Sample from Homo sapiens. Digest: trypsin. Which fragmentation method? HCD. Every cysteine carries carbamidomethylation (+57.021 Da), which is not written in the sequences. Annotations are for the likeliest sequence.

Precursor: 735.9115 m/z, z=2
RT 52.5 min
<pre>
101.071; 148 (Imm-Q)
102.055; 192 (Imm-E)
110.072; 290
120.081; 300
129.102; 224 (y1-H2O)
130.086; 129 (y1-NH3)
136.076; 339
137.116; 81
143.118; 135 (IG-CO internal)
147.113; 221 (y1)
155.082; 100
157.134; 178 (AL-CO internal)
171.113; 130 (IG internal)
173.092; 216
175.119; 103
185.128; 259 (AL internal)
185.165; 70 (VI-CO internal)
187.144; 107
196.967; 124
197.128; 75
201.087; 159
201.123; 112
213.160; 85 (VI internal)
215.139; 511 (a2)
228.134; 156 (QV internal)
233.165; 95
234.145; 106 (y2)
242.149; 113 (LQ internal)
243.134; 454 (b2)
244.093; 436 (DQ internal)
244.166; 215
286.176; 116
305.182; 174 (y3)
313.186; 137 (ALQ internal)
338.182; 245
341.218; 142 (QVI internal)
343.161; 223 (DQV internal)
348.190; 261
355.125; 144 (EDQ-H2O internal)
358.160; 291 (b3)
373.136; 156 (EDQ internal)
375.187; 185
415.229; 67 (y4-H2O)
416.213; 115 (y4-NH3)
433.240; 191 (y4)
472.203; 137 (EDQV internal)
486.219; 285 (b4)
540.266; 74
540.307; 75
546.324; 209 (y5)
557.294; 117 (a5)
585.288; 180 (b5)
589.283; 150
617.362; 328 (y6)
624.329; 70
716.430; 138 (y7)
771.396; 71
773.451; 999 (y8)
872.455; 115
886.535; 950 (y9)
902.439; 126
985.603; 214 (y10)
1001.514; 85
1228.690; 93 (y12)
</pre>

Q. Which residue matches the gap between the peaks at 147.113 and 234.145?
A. gap=87.032; residue=serine (S); residue mass=87.032

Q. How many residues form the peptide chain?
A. 14 residues long.

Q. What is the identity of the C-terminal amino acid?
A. K (lysine).

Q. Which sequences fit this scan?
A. LEDQVIGVALQASK (99%)